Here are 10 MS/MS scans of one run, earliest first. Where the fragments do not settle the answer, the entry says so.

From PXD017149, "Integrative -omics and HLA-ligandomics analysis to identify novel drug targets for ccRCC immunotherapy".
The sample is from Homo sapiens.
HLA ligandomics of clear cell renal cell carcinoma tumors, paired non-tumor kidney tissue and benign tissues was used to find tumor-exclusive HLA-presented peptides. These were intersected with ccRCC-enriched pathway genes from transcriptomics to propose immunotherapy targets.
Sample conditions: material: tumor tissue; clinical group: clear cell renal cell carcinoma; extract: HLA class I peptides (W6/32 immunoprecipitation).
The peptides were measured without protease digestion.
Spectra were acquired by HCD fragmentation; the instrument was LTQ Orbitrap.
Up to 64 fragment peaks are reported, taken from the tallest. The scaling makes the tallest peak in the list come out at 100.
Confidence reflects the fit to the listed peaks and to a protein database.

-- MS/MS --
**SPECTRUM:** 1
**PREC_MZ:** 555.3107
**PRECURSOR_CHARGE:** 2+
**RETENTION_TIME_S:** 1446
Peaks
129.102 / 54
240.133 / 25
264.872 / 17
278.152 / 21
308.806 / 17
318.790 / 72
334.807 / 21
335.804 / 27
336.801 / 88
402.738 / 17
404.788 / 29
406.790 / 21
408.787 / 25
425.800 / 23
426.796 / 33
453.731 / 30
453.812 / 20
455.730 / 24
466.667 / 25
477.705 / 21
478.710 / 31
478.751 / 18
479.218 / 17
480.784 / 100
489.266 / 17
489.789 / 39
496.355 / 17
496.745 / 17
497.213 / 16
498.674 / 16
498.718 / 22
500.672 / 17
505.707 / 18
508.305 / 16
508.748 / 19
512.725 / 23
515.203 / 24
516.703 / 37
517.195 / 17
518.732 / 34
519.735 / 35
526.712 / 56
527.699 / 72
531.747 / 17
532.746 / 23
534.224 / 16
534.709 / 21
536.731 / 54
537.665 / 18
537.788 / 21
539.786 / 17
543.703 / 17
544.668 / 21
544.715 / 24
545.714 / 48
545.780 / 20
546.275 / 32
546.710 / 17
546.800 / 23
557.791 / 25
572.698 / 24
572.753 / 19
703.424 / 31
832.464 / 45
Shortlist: unknown

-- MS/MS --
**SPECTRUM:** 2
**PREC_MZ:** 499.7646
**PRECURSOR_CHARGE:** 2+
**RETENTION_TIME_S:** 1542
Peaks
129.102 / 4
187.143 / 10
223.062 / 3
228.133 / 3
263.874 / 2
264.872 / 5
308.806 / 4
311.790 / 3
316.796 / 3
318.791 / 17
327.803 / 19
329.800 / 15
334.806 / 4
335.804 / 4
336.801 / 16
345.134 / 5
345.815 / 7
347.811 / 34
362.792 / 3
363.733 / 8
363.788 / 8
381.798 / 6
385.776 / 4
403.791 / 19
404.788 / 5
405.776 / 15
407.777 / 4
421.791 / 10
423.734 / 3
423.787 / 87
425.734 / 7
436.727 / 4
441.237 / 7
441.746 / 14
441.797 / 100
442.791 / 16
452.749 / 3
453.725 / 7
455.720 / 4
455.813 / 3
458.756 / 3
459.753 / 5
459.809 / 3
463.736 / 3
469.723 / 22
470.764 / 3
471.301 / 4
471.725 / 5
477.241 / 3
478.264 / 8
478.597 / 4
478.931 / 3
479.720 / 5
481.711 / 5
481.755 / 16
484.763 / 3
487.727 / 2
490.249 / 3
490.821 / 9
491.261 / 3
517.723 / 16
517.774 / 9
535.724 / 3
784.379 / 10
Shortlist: no confident match

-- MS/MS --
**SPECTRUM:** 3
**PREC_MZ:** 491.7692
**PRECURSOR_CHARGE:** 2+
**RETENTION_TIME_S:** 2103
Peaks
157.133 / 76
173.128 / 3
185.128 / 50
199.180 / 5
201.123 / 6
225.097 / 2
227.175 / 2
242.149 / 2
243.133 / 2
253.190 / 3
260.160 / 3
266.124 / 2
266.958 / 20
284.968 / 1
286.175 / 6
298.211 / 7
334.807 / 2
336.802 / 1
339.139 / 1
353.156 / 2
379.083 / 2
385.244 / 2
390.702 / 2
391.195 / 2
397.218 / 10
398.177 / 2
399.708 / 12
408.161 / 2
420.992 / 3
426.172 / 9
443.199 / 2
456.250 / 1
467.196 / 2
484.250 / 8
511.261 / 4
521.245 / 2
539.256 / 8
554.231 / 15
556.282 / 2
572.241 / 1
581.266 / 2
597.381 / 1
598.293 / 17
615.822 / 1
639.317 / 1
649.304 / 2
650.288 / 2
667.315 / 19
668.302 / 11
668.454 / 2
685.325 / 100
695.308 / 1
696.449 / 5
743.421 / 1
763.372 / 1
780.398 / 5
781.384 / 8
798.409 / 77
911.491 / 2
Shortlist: {"ALISNSHQL": "99%"}
Molecular formula: C42H71N13O14 | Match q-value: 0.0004 | Species: Homo sapiens
Marked peaks:
157.133,a2
173.128,int IS-CO
185.128,b2
199.180,int LI-CO
201.123,int IS
225.097,int SH
227.175,int LI
242.149,y2-H2O
243.133,y2-NH3
260.160,y2
266.124,int HQ
298.211,b3
339.139,int NSH
353.156,int SHQ
385.244,b4
390.702,y7-H2O++
391.195,y7-NH3++
397.218,y3
399.708,y7++
426.172,int SNSH
456.250,y8++
467.196,int NSHQ
484.250,y4
581.266,y5-NH3
598.293,y5
667.315,y6-H2O
668.302,y6-NH3
685.325,y6
780.398,y7-H2O
781.384,y7-NH3
798.409,y7
911.491,y8

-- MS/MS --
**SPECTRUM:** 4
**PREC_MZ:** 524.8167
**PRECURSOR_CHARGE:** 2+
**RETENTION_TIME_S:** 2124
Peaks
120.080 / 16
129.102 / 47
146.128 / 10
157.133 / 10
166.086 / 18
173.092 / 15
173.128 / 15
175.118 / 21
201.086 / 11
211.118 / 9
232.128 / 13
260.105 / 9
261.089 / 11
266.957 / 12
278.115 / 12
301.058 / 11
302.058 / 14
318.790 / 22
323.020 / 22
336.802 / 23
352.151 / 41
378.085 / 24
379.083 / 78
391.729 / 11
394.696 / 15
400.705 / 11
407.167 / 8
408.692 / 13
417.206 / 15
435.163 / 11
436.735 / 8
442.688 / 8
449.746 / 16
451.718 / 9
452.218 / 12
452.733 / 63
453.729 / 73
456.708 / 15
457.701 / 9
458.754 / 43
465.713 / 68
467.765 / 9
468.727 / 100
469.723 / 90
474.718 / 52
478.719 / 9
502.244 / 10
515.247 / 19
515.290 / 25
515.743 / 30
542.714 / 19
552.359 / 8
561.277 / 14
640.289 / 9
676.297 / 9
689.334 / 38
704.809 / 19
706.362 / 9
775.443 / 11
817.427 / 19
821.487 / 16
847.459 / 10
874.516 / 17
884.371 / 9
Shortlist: {"ARTSVFLVR": "90%"}
Molecular formula: C47H81N15O12 | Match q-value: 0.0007 | Species: Homo sapiens
Marked peaks:
120.080,immonium F
175.118,y1
211.118,b2-NH3
515.290,b5
775.443,b7
821.487,y7
874.516,b8

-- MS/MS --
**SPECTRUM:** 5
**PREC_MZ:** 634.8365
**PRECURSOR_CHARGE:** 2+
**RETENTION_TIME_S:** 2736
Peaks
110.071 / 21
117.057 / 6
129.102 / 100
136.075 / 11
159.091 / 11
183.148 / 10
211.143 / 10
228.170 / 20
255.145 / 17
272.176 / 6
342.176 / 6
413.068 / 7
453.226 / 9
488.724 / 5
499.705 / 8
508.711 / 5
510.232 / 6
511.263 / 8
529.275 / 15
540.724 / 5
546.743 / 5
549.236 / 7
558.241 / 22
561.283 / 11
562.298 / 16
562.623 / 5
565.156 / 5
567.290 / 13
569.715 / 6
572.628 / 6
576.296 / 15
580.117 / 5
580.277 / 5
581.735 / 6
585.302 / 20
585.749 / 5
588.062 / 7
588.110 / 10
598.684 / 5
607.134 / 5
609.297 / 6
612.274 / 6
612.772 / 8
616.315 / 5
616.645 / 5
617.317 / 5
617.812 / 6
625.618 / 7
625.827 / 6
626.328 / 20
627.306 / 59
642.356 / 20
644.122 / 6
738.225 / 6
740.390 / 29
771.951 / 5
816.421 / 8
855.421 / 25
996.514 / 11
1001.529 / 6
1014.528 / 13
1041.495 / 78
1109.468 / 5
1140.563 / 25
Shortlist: {"KVWDLPSTSHV": "99%"}
Molecular formula: C58H89N15O17 | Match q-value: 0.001 | Species: Homo sapiens
Marked peaks:
110.071,immonium H
159.091,immonium W
211.143,b2-NH3
228.170,b2
255.145,y2
342.176,y3
510.232,int PSTSH
511.263,b4-H2O
529.275,b4
567.290,b10-H2O++
576.296,b10++
609.297,y6-H2O
625.827,prec-H2O++
627.306,y6
642.356,b5
740.390,y7
855.421,y8
996.514,b9-H2O
1014.528,b9
1041.495,y9
1140.563,y10

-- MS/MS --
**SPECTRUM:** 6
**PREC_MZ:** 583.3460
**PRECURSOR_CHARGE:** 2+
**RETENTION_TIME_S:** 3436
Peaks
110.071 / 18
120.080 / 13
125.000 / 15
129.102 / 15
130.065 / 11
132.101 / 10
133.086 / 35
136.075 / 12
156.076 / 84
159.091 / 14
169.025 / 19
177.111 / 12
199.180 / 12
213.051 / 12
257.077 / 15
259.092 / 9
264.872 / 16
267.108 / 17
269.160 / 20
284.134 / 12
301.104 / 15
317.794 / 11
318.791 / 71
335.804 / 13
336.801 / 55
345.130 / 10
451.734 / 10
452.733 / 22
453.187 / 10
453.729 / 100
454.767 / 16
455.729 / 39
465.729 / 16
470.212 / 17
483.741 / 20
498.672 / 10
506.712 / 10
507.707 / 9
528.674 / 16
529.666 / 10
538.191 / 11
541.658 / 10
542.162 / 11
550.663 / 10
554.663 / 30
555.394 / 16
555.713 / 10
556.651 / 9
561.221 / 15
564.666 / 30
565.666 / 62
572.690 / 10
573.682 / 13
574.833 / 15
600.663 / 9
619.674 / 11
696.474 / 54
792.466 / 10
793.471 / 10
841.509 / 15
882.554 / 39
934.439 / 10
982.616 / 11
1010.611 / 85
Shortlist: {"SRLLLIWQH": "90%"}
Molecular formula: C55H88N16O12 | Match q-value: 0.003 | Species: Homo sapiens
Marked peaks:
110.071,immonium H
156.076,y1
159.091,immonium W
267.108,y2-NH3
284.134,y2
453.187,y3-NH3
470.212,y3
574.833,prec-NH3++
696.474,b6
882.554,b7
982.616,a8
1010.611,b8

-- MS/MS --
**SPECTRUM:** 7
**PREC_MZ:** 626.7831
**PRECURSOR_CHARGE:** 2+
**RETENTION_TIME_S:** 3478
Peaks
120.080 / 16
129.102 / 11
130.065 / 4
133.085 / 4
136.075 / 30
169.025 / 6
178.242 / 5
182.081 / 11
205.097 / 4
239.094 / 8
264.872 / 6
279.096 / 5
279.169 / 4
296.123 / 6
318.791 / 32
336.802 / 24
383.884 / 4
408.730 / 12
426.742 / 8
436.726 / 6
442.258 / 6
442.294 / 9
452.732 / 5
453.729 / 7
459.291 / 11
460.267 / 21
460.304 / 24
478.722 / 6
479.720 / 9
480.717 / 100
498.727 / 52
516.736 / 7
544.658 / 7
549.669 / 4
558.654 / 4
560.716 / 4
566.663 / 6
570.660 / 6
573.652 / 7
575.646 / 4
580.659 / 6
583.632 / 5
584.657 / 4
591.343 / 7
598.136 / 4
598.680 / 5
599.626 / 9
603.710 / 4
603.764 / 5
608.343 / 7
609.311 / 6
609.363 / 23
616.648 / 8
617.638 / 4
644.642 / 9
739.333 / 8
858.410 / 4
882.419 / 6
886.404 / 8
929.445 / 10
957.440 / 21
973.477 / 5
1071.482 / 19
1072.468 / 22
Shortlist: {"[Gln->pyro-Glu]-QELNDRFANY": "90%"}
Molecular formula: C55H77N15O19 | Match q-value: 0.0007
Marked peaks:
120.080,immonium F
136.075,immonium Y
182.081,y1
279.096,y2-NH3
296.123,y2
739.333,b6
858.410,a7
886.404,b7
929.445,a8
957.440,b8
1071.482,b9

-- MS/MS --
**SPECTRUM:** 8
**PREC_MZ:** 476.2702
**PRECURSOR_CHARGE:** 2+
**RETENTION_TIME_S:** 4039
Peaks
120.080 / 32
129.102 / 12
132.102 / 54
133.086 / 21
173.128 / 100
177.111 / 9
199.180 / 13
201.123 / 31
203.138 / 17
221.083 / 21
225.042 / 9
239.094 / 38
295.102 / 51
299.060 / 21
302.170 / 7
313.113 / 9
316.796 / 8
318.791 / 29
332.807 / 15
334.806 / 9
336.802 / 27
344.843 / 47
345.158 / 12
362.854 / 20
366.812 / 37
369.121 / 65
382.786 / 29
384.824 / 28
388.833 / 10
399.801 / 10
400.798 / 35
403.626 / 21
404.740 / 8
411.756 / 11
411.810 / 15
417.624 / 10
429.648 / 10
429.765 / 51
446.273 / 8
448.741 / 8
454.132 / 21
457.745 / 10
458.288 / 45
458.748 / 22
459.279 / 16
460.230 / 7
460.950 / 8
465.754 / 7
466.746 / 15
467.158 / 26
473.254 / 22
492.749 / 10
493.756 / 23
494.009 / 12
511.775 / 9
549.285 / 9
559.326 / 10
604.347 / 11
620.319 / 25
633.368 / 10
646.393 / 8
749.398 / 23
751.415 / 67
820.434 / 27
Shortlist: {"SLFKGICAL": "99%"}
Molecular formula: C44H74N10O11S | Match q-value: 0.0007 | Species: Homo sapiens
Marked peaks:
120.080,immonium F
132.102,y1
173.128,a2
201.123,b2
203.138,y2
345.158,int GICA
446.273,int LFKG
604.347,y6
646.393,b6
749.398,b7
751.415,y7
820.434,b8

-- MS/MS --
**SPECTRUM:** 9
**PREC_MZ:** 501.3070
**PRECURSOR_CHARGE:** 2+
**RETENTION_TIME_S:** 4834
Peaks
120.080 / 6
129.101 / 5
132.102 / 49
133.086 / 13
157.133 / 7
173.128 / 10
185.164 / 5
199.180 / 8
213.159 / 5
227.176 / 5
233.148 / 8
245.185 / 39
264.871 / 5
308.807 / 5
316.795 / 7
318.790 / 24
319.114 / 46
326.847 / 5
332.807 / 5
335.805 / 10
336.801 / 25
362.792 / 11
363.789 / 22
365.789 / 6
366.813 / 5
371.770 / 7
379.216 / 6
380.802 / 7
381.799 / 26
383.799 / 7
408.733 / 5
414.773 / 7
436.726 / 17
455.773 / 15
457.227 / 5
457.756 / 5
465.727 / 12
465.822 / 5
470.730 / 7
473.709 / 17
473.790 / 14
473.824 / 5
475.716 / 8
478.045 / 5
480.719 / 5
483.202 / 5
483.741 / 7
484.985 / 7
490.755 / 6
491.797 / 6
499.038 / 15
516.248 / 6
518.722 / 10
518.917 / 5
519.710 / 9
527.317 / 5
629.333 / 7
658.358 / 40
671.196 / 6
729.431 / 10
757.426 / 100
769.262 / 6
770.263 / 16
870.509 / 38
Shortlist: {"KLGDLMVLL": "98%"}
Molecular formula: C46H84N10O12S | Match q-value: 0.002 | Species: Homo sapiens
Marked peaks:
132.102,y1
227.176,y2-H2O
245.185,y2
379.216,b7++
527.317,b5
658.358,b6
729.431,a7
757.426,b7
870.509,b8

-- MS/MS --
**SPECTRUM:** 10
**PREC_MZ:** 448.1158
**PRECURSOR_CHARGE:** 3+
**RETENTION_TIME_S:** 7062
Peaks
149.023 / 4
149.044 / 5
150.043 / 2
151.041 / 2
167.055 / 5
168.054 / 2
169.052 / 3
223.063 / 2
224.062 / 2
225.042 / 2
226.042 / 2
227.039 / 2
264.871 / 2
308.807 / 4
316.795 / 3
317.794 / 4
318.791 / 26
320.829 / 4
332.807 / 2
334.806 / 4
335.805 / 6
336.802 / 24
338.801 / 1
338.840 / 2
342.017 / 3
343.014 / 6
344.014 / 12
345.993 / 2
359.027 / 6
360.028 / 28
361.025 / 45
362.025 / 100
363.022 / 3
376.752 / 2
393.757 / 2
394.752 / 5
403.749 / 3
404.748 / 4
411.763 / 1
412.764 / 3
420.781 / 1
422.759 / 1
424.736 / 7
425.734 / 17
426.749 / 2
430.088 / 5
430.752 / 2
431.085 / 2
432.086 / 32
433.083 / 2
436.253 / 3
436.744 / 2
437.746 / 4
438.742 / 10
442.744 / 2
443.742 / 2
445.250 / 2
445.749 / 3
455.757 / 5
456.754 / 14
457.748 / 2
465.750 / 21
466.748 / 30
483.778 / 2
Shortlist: unknown